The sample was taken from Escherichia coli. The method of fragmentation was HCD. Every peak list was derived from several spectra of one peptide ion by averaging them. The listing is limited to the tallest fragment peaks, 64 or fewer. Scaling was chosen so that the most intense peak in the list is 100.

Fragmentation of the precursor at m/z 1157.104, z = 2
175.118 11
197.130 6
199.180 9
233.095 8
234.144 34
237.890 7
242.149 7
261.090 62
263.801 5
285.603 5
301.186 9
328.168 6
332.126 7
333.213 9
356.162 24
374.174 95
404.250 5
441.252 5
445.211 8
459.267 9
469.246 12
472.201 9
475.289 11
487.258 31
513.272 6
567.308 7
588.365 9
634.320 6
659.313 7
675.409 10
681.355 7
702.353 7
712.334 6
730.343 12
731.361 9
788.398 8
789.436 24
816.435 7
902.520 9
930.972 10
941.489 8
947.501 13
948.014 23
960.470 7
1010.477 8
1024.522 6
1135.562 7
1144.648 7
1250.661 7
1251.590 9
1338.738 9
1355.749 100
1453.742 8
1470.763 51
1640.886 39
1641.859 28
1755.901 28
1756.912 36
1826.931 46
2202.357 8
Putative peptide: EMLIADGIDPNELLNSLAAVKS
Chance of being right: 99%
Close rivals: none found
Elemental formula: C100H169N25O35S; Calculated monoisotopic mass: 2312.1934 Da; Matched intensity: 73%; Organism: Escherichia coli; Order not shown by the fragments: E1-M2, P10-N11, E12-L13, K21-S22
Fragment annotation: {"233.095": "a2", "234.144": "y2", "242.149": "AAV internal", "261.090": "b2", "333.213": "y3", "356.162": "b3-H2O", "374.174": "b3", "404.250": "y4", "459.267": "a4", "469.246": "b4-H2O", "475.289": "y5", "487.258": "b4", "567.308": "PNELL internal", "588.365": "y6", "675.409": "y7", "681.355": "PNELLN internal", "702.353": "a7", "712.334": "b7-H2O", "730.343": "b7", "789.436": "y8", "902.520": "y9", "1144.648": "y11", "1338.738": "y13-NH3", "1355.749": "y13", "1453.742": "y14-NH3", "1470.763": "y14", "1640.886": "y16", "1755.901": "y17", "1756.912": "y17 M+1", "1826.931": "y18"}